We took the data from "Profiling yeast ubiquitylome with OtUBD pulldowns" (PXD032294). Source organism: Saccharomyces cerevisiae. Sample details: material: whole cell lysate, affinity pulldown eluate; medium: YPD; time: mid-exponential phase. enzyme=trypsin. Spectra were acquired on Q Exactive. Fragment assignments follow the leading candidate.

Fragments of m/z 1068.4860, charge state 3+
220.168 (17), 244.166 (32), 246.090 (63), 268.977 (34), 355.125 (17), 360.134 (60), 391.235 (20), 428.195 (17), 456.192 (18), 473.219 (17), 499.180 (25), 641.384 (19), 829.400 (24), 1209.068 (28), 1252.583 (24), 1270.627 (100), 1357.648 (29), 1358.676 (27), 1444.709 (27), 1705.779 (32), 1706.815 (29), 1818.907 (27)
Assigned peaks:
y2: 244.17
y3: 391.24
y5: 641.38
y12: 1270.63
y14: 1444.71
y18: 1818.91
b2: 246.09
b4: 360.13
b5: 473.22
b5-NH3: 456.19
int. PDGND: 499.18
Proposed sequence: NMGGLLDSPDGNDVLSSSSSPTSSAGELHFPK - fairly high
PTMs: none; Monoisotopic mass: 3202.4725 Da; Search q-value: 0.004; Taxon: Saccharomyces cerevisiae; Neutral mass: 3202.436 Da; Order not shown by the fragments: N1-M2, L6-V14, L15-S18, P21-E27, L28-H29, P31-K32